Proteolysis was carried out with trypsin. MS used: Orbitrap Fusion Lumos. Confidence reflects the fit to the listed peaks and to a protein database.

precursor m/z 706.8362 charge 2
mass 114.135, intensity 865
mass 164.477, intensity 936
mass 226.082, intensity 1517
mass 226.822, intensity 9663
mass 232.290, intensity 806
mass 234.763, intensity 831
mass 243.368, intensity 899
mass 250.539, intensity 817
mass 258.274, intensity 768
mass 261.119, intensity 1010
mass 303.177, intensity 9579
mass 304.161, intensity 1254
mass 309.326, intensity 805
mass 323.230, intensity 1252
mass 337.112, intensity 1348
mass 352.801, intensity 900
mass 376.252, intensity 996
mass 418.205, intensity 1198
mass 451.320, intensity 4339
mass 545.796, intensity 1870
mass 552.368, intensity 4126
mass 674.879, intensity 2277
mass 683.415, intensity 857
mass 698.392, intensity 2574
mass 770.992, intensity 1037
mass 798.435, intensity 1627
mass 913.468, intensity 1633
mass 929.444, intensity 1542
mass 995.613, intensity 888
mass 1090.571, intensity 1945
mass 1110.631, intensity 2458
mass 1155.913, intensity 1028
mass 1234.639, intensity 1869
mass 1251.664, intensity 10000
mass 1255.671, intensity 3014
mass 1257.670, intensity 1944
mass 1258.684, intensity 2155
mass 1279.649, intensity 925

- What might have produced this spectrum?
  (+42.01)-SNQQDDMTK(+304.21), 0.99

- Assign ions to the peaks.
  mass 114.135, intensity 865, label n/a
mass 164.477, intensity 936, label n/a
mass 226.082, intensity 1517, label b2-H2O+
mass 226.822, intensity 9663, label n/a
mass 232.290, intensity 806, label n/a
mass 234.763, intensity 831, label n/a
mass 243.368, intensity 899, label n/a
mass 250.539, intensity 817, label n/a
mass 258.274, intensity 768, label n/a
mass 261.119, intensity 1010, label n/a
mass 303.177, intensity 9579, label n/a
mass 304.161, intensity 1254, label n/a
mass 309.326, intensity 805, label n/a
mass 323.230, intensity 1252, label n/a
mass 337.112, intensity 1348, label n/a
mass 352.801, intensity 900, label n/a
mass 376.252, intensity 996, label n/a
mass 418.205, intensity 1198, label n/a
mass 451.320, intensity 4339, label y1+
mass 545.796, intensity 1870, label n/a
mass 552.368, intensity 4126, label y2+
mass 674.879, intensity 2277, label n/a
mass 683.415, intensity 857, label y3+
mass 698.392, intensity 2574, label n/a
mass 770.992, intensity 1037, label n/a
mass 798.435, intensity 1627, label y4+
mass 913.468, intensity 1633, label y5+
mass 929.444, intensity 1542, label n/a
mass 995.613, intensity 888, label n/a
mass 1090.571, intensity 1945, label n/a
mass 1110.631, intensity 2458, label n/a
mass 1155.913, intensity 1028, label n/a
mass 1234.639, intensity 1869, label n/a
mass 1251.664, intensity 10000, label n/a
mass 1255.671, intensity 3014, label n/a
mass 1257.670, intensity 1944, label n/a
mass 1258.684, intensity 2155, label n/a
mass 1279.649, intensity 925, label n/a